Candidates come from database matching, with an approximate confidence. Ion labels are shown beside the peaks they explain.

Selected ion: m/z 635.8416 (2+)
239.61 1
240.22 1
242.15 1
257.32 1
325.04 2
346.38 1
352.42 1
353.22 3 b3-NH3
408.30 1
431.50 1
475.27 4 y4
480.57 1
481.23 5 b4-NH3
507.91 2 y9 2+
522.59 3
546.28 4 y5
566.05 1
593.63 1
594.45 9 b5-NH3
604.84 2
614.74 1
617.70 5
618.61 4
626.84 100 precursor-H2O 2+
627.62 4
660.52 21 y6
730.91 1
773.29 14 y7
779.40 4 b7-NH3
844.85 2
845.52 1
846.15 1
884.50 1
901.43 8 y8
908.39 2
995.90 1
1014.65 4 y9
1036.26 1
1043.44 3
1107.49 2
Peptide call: QQIQINAEQAK (99%)
Chemical formula: C53H91N17O19 | Precursor mass error: +0.7 ppm | Share of listed intensity explained: 78% | From protein: Riboflavin biosynthesis protein (ribF, A0A136WDE4) | Location: 291-301 | Species: Anaerotignum neopropionicum | Measured neutral mass: 1269.669 Da

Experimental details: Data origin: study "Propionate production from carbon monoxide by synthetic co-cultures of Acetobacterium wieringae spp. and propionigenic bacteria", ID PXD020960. Organisms in this study: Acetobacterium wieringae and Anaerotignum neopropionicum DSM 3847. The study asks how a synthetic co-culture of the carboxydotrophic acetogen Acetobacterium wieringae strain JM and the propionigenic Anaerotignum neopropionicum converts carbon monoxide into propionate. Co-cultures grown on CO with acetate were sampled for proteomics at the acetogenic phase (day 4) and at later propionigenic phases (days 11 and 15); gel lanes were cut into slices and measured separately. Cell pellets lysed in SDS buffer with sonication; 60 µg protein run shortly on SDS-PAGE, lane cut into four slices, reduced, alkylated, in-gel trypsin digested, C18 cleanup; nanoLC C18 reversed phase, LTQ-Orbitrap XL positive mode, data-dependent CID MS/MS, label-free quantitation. The sample: strain: Acetobacterium wieringae strain JM + Anaerotignum neopropionicum DSM 3847; material: cell pellet; treatment: carbon monoxide with 20 mM acetate; medium: basal medium with 1 mM formate, 0.1 g/L yeast extract, 20 mM acetate, CO/N2/CO2 (50:30:20) headspace; time: day 15; extract: SDS lysate, in-gel trypsin digest; fraction: gel slice 3. Digestion protease: trypsin. The peptide ions were fragmented by CID. The fragment scans are low resolution (about ±0.5 m/z).